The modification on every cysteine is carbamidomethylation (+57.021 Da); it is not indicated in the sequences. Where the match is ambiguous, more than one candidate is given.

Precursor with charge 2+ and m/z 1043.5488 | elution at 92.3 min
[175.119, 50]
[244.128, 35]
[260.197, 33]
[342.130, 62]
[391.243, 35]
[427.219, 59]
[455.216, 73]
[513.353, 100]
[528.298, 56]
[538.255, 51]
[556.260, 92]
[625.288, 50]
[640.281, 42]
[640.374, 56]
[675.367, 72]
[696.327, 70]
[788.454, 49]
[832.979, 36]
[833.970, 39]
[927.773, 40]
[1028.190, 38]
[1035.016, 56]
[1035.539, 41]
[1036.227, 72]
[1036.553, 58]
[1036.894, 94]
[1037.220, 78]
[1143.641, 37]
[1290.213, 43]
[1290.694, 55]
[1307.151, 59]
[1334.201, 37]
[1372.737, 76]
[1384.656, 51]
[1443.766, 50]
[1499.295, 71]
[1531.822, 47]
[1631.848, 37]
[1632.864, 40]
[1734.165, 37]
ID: [Gln->pyro-Glu]-QTEITSATQNQLLFHMLK, 99%
Molecular formula: C92H148N24O29S | Mass error: +12.7 ppm | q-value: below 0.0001 | From protein: Kinesin-like protein KIF21A (Kif21a, Q9QXL2) | Protein's organism: Mus musculus | Precursor neutral mass: 2085.083 Da | Residues whose order the peaks leave open: Q1-E3, T8-Q9, N10-L12, L17-K18
Ions assigned:
* 260.197 = y2
* 342.130 = b3
* 391.243 = y3
* 427.219 = a4
* 455.216 = b4
* 528.298 = y4
* 538.255 = b5-18
* 556.260 = b5
* 625.288 = b6-18
* 675.367 = y5
* 696.327 = b7-18
* 788.454 = y6
* 1035.016 = parent-17^2+
* 1143.641 = y9
* 1372.737 = y11
* 1443.766 = y12
* 1631.848 = y14
* 1632.864 = y14 isotope

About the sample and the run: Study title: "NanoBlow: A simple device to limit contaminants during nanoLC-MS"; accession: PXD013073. The sample analysed here came from Mus musculus. Experimental condition: material: brain tryptic digest; dose: 100 ng peptide injected. Enzymatic digestion was performed using trypsin. Instrument and fragmentation method: Q Exactive, HCD.